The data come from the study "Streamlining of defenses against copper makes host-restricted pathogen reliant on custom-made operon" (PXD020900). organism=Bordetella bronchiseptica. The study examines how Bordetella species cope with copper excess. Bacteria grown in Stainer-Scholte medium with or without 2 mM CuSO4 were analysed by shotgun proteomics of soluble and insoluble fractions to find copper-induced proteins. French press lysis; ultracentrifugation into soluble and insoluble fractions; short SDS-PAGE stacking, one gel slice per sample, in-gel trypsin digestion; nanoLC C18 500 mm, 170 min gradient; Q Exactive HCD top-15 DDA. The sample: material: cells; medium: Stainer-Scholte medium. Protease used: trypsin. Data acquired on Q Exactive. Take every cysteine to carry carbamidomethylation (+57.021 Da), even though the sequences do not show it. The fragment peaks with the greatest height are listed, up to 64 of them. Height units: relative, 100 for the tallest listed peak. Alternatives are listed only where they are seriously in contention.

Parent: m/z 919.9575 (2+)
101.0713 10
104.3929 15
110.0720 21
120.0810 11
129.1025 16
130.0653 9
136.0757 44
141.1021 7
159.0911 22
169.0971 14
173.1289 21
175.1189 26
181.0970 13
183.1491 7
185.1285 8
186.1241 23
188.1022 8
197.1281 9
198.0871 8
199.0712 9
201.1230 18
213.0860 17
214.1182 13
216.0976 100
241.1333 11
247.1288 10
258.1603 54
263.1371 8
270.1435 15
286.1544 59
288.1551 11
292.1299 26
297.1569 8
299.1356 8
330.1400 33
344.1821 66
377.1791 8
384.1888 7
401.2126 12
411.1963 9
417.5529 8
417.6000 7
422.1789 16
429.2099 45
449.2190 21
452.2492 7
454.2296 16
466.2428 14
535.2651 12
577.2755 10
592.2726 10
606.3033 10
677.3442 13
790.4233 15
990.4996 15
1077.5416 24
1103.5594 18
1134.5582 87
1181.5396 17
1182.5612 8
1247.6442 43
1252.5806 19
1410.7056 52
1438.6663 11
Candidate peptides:
1. NTNVYLGSAELAAICSR | 99%
Calculated monoisotopic mass: 1837.8992 Da
Error: +0.7 ppm
Explained intensity: 50%
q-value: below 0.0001
From protein: Aconitate hydratase B (acnB, A0A0H3LKS2)
Location: 802-818
Neutral mass: 1837.900 Da
Stretches of unproven order: N1-T2, A9-E10, C15-S16
Ion assignments:
imm(Y)	136.0757
y1	175.1189
int. LA	185.1285
int. NV-28	186.1241
a2	188.1022
b2-18	198.0871
b2-17	199.0712
int. NV	214.1182
b2	216.0976
int. VY	263.1371
b3	330.1400
int. NVY	377.1791
a4	401.2126
b4-18	411.1963
y3	422.1789
b4	429.2099
y4	535.2651
b5	592.2726
y5	606.3033
y6	677.3442
y7	790.4233
y9	990.4996
y10	1077.5416
y11	1134.5582
y12	1247.6442
y13	1410.7056